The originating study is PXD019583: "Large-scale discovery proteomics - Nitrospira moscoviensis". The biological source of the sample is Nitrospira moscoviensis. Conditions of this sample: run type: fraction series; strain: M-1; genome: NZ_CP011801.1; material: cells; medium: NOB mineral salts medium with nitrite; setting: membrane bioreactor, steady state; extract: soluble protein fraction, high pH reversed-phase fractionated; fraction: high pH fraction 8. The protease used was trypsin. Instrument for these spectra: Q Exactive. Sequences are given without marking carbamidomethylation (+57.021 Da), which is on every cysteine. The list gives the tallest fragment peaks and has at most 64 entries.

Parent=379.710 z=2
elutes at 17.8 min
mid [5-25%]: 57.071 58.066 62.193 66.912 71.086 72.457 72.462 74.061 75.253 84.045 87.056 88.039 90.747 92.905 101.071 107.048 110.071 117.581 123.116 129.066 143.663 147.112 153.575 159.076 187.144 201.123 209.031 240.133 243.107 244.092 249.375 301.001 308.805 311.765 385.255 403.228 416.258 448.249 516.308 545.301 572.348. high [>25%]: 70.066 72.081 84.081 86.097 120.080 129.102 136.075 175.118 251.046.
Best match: AGNILDR (probable)
Explained intensity: 24%
Cleavages seen: 4 of 6
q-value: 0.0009
Source protein: Thymidylate kinase (tmk, A0A0K2GJK2)
Protein positions: 72-78
Organism: Nitrospira moscoviensis
Order not shown by the fragments: A1-G2, L5-D6
Interpreted peaks: 175.118 y1 | 403.228 y3 | 516.308 y4 | 129.066 b2 | 243.107 b3 | 101.071 a2 | 86.097 immonium L/I | 87.056 immonium N | 88.039 immonium D